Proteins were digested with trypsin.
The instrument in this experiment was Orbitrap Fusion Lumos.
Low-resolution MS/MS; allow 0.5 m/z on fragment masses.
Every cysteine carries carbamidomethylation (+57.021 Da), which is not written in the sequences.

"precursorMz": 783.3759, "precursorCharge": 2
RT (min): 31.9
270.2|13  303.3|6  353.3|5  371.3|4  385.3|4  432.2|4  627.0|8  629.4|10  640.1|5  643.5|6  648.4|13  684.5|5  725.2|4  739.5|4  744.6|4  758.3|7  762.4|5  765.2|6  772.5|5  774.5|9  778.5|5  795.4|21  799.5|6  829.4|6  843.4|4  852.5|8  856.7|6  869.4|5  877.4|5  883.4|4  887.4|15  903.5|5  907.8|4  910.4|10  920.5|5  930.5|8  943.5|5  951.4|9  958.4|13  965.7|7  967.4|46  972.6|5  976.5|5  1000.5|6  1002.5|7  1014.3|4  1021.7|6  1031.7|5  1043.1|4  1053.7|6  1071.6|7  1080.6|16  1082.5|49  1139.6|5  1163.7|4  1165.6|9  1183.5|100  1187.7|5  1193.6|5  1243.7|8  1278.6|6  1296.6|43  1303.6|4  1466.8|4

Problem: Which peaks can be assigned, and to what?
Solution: 303.3 (y2) | 432.2 (y3) | 648.4 (y5) | 795.4 (y6) | 910.4 (y7) | 967.4 (y8) | 1082.5 (y9) | 1183.5 (y10) | 1296.6 (y11) | 1466.8 (y13) | 270.2 (b3) | 1165.6 (y10-H2O) | 1278.6 (y11-H2O) | 774.5 (p-H2O++)

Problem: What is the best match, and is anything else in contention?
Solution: VGILTDGDFSEEQR
How sure: 99%

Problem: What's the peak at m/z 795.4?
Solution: The peak at m/z 795.4 belongs to y6, i.e. the last 6 residues (FSEEQR), charge 1+.